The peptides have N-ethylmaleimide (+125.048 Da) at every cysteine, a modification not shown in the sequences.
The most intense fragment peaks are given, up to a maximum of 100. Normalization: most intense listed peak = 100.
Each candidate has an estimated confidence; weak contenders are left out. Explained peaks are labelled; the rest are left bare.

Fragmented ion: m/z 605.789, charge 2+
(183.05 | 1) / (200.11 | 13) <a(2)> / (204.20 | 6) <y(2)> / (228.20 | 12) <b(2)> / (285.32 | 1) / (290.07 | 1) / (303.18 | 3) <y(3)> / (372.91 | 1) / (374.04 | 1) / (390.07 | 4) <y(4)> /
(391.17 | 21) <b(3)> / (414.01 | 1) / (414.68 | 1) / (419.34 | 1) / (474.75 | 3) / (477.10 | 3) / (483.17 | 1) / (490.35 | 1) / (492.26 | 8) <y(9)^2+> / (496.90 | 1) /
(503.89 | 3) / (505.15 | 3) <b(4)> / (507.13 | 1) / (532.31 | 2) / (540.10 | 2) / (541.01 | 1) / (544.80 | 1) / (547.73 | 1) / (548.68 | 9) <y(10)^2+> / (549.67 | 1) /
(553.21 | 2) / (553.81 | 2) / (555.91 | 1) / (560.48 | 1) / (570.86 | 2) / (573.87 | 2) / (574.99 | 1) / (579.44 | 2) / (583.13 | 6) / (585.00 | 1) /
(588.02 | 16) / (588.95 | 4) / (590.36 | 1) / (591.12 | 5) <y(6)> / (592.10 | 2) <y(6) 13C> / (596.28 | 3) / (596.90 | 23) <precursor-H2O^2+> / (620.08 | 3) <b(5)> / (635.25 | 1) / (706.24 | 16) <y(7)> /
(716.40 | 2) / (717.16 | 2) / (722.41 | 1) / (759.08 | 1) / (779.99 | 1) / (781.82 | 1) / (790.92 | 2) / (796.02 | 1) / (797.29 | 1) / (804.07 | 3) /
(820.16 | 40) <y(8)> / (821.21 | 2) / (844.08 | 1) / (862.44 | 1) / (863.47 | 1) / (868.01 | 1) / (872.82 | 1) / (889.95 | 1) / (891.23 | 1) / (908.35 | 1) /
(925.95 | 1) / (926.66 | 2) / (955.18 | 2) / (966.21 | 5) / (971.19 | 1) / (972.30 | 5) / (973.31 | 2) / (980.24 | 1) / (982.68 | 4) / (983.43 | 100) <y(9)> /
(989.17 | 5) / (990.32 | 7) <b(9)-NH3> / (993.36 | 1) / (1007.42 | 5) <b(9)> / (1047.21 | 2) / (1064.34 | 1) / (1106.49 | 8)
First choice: NLYNN[+0.9840]NSSVGK (85%); else NLYNNN[+0.9840]SSVGK (10%)
Modified residues: deamidation on N5
Elemental formula: C50H79N15O20
Calculated monoisotopic mass: 1209.5626 Da
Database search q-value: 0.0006
Measured neutral mass: 1209.563 Da

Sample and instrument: The proteins had been digested by trypsin. Instrument used: Orbitrap Fusion Lumos. Fragmentation used: CID. Fragments were measured at unit resolution, so match them within 0.5 m/z.